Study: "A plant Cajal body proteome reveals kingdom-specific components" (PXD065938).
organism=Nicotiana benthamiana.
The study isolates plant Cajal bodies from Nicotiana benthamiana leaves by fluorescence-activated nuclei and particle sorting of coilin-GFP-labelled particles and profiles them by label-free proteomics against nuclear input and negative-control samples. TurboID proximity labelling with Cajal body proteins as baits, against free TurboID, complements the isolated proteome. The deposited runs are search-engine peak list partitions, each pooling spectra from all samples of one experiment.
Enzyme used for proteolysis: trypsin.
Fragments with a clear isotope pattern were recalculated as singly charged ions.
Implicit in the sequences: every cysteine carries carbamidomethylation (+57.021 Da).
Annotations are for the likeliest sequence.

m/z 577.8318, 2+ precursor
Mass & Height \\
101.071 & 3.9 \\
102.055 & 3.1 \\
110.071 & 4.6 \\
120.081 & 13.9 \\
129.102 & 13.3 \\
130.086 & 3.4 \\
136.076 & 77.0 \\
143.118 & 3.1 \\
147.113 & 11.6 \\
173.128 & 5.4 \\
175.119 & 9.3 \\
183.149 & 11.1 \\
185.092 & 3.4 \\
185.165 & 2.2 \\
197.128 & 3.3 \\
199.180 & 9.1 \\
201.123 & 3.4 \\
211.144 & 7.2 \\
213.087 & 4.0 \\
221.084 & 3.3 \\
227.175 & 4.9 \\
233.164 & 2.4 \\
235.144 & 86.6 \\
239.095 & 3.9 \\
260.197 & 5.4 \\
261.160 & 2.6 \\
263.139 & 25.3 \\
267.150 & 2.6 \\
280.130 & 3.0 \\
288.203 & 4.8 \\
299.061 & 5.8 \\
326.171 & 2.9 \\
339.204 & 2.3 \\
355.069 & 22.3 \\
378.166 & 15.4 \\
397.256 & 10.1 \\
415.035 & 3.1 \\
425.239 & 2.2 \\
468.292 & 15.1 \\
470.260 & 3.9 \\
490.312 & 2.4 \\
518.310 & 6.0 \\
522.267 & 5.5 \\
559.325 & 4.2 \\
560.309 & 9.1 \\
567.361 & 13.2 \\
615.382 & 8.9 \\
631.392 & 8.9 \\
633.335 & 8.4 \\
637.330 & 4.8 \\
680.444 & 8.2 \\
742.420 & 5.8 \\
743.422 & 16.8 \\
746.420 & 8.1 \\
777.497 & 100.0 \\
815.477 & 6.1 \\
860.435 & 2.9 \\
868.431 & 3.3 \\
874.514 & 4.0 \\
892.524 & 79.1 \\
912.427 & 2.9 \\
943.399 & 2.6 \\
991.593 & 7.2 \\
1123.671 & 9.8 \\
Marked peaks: 110.071 is imm H; 129.102 is y1-18; 130.086 is y1-17; 136.076 is imm Y; 147.113 is y1; 183.149 is int(PL-28); 185.092 is int(DP-28); 211.144 is int(PL); 213.087 is int(DP); 235.144 is a2; 260.197 is y2; 263.139 is b2; 326.171 is int(DPL); 378.166 is b3; 397.256 is y3; 425.239 is int(VDPL); 468.292 is y4; 518.310 is int(PLVAH); 567.361 is y5; 631.392 is int(PLVAHL); 680.444 is y6; 777.497 is y7; 874.514 is y8-18; 892.524 is y8; 991.593 is y9
Matches:
- YVDPLVAHLK [confident, 99%]
PTMs: none
Formula: C55H87N13O14
Explained intensity: 70%
Bonds covered: 9 of 9
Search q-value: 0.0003
Observed mass: 1153.649 Da
Order not shown by the fragments: none